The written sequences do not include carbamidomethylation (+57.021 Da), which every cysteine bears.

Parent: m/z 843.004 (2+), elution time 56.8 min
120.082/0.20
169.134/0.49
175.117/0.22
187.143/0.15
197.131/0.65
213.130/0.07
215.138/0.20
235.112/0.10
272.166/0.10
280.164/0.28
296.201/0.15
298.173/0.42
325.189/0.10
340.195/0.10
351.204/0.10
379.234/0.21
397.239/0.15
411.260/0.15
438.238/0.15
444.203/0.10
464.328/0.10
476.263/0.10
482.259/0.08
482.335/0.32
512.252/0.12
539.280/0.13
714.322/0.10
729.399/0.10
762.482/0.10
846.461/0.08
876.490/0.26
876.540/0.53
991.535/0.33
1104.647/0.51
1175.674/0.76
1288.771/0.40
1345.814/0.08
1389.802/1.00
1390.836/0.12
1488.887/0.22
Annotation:
175.117: y1
762.482: y6
876.540: y7
1104.647: y9
1175.674: y10
1288.771: y11
1389.802: y12
1488.887: y13
197.131: b2
296.201: b3
397.239: b4
379.234: b4-H2O
169.134: a2
411.260: PVTL internal
120.082: immonium F
Proposed peptide: VPVTLALDNTLFLIR (confidence 99%)
PTMs: none
Cleavages seen: 8 of 14
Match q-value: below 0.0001
Residues whose order the peaks leave open: V1-P2, L7-D8, T10-I14

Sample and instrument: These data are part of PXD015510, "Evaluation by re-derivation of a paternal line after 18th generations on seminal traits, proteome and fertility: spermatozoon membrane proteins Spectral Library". The sample is from Oryctolagus cuniculus cuniculus. Digestion enzyme: trypsin. Data were collected on TripleTOF 5600.